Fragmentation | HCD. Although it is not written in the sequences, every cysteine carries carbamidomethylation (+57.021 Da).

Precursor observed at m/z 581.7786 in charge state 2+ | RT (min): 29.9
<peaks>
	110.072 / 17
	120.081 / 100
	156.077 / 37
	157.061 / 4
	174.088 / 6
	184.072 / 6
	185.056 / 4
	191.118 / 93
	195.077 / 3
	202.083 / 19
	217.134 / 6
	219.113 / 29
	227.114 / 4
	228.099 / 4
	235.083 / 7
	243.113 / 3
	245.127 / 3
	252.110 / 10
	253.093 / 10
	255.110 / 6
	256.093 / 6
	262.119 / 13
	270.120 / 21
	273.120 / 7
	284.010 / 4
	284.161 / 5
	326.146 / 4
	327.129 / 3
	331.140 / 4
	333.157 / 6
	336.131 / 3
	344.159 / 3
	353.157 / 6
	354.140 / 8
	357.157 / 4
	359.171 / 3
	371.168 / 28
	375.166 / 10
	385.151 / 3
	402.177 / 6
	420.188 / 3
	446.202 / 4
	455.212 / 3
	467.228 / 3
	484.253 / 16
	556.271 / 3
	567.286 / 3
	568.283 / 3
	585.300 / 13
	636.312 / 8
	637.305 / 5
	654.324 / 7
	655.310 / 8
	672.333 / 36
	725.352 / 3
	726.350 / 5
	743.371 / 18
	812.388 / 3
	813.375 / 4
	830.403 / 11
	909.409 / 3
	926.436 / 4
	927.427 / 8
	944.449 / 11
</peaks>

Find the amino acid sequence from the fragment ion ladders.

For the precursor at m/z 581.7786 in charge state 2+, the neutral mass is 1161.543 Da.

y series, reading in from the C-terminus, initial value water plus a proton (19.018):
y1 156.077: +137.059 = H
y2 270.120: +114.043 = N
y3 371.168: +101.048 = T
y4 484.253: +113.085 = L/I
y5 585.300: +101.047 = T
y6 672.333: +87.033 = S
y7 743.371: +71.038 = A
y8 830.403: +87.032 = S
y9 944.449: +114.046 = N
Whole peptide (MH+) minus the last y ion: 218.10 = a gap that may be A + F (this step gives no order)

b ladder as read from the N-terminus, with a proton (1.007) as the base:
b2 219.113: +218.106 = a gap that may be A + F (this step gives no order)
b3 333.157: +114.044 = N
b4 420.188: +87.031 = S

These steps get as far as <218.106>NSASTLTNH, leaving the gaps open. Leu and Ile weigh the same, so both are written L.

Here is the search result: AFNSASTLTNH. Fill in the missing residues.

- AF: calculated 218.106, observed 218.106
Total: 1161.541 Da calculated, 1161.543 Da from the precursor.

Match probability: 99%
Identified fragments:
110.072	immonium H
120.081	immonium F
156.077	y1
174.088	internal NS-CO
184.072	internal NS-H2O
191.118	a2
202.083	internal NS
219.113	b2
252.110	y2-H2O
253.093	y2-NH3
255.110	internal NSA-H2O
262.119	internal FN
270.120	y2
273.120	internal NSA
333.157	b3
353.157	y3-H2O
354.140	y3-NH3
371.168	y3
402.177	b4-H2O
420.188	b4
467.228	y4-NH3
484.253	y4
567.286	y5-H2O
585.300	y5
654.324	y6-H2O
655.310	y6-NH3
672.333	y6
726.350	y7-NH3
743.371	y7
812.388	y8-H2O
813.375	y8-NH3
830.403	y8
926.436	y9-H2O
927.427	y9-NH3
944.449	y9